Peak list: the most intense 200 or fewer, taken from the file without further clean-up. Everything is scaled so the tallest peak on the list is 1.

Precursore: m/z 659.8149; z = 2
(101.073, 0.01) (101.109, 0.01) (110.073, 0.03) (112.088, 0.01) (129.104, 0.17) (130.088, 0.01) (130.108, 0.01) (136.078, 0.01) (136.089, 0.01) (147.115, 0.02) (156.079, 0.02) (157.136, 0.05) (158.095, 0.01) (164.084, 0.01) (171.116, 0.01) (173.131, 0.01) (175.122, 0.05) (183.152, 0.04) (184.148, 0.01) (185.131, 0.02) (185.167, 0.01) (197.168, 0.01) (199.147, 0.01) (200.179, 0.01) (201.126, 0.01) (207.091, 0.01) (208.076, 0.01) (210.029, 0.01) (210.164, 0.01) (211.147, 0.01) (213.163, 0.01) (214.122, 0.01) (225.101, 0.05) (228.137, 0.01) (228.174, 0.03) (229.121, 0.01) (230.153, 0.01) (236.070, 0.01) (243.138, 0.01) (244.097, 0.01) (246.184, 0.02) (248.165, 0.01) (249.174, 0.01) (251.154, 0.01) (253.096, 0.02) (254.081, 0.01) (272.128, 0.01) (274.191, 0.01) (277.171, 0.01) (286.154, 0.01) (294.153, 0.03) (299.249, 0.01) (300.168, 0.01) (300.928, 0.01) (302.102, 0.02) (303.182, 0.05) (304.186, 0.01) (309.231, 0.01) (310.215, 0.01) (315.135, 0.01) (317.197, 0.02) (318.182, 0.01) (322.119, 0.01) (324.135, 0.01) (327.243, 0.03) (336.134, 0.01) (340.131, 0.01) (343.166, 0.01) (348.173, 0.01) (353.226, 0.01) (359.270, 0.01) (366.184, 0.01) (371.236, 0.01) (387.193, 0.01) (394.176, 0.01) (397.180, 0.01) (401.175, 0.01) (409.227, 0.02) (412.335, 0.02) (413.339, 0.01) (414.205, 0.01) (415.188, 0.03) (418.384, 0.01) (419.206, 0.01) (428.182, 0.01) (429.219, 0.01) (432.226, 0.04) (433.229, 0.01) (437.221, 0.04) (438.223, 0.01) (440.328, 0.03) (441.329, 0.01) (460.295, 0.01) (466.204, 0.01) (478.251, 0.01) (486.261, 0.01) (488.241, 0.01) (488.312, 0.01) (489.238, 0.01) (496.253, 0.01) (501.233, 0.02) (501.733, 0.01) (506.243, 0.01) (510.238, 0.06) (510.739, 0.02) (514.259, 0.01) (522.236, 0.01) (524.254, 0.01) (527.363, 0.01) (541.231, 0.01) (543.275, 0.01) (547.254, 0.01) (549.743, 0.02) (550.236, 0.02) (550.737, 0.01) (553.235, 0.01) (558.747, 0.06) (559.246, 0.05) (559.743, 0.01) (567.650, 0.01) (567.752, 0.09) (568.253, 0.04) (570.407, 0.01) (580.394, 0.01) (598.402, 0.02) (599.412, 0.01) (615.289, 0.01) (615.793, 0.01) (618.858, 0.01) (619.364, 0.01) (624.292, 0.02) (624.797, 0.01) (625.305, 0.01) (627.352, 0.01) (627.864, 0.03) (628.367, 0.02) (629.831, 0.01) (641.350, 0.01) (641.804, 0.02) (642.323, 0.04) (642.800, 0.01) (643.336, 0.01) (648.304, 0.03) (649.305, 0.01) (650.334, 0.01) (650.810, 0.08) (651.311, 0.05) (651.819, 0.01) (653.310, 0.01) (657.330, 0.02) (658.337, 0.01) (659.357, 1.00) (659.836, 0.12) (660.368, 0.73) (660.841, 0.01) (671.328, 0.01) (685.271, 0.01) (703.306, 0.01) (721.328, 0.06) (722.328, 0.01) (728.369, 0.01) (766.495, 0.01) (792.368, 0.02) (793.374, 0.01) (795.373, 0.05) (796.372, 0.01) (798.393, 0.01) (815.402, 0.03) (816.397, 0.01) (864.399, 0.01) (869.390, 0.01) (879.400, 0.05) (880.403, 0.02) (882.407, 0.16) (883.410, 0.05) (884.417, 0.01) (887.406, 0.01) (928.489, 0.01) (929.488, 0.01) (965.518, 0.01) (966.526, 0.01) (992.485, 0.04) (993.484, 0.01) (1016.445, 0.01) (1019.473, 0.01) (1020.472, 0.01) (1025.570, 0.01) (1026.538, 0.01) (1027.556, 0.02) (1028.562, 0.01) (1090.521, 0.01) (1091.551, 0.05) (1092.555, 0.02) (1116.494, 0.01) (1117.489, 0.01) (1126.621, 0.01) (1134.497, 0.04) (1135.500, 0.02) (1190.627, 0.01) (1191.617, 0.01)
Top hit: ALN[+0.9840]HSFTDEQR
Estimated probability: 99%
Modified residues: deamidation on N3 | Precursor mass error: +15.4 ppm | Share of listed intensity explained: 29% | Bonds covered: 10 of 10 | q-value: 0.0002 | Source protein: Coproporphyrin III ferrochelatase (hemH, A0A2X0R689) | Residues: 162-172 | Species: Brochothrix thermosphacta | Neutral mass: 1317.615 Da | Stretches of unproven order: none
Fragment ions: 175.12 (y1), 303.18 (y2), 432.23 (y3), 547.25 (y4), 648.30 (y5), 795.37 (y6), 882.41 (y7), 1019.47 (y8), 510.24 (y8(2+)), 1134.50 (y9), 567.75 (y9(2+)), 624.29 (y10(2+)), 185.13 (b2), 437.22 (b4), 524.25 (b5), 671.33 (b6), 887.41 (b8), 1016.45 (b9), 158.10 (y1-NH3), 286.15 (y2-NH3), 864.40 (y7-H2O), 501.23 (y8-H2O(2+)), 1116.49 (y9-H2O), 558.75 (y9-H2O(2+)), 615.29 (y10-H2O(2+)), 419.21 (b4-H2O), 506.24 (b5-H2O), 653.31 (b6-H2O), 869.39 (b8-H2O), 157.14 (a2), 409.23 (a4), 650.81 (parent-H2O(2+)), 201.13 (int(LN[+0.9840]-CO)), 207.09 (int(HS-H2O)), 225.10 (int(HS)), 229.12 (int(LN[+0.9840])), 253.10 (int(N[+0.9840]H)), 322.12 (int(N[+0.9840]HS-H2O)), 340.13 (int(N[+0.9840]HS)), 366.18 (int(LN[+0.9840]H)), 101.07 (Imm-Q), 110.07 (Imm-H), 112.09 (Imm-R-NH3), 304.19 (y2 13C), 433.23 (y3 13C), 438.22 (b4 13C), 501.73 (y8-H2O(2+) 13C), 510.74 (y8(2+) 13C), 559.25 (y9-H2O(2+) 13C), 559.74 (y9-H2O(2+) 13C2), 568.25 (y9(2+) 13C), 615.79 (y10-H2O(2+) 13C), 624.80 (y10(2+) 13C), 649.31 (y5 13C), 651.31 (parent-H2O(2+) 13C), 796.37 (y6 13C), 883.41 (y7 13C), 884.42 (y7 13C2), 1020.47 (y8 13C), 1117.49 (y9-H2O 13C), 1135.50 (y9 13C)

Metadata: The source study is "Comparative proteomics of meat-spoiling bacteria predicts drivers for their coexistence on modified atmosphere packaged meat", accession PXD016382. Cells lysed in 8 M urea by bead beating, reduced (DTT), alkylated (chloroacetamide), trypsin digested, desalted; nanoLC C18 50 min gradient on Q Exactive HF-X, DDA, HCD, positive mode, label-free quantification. Experimental condition: material: bacterial cells; medium: meat simulation medium; time: exponential growth phase. The peptides come from proteins digested with trypsin. Mass spectrometer: Q Exactive HF-X. Fragmentation method: HCD.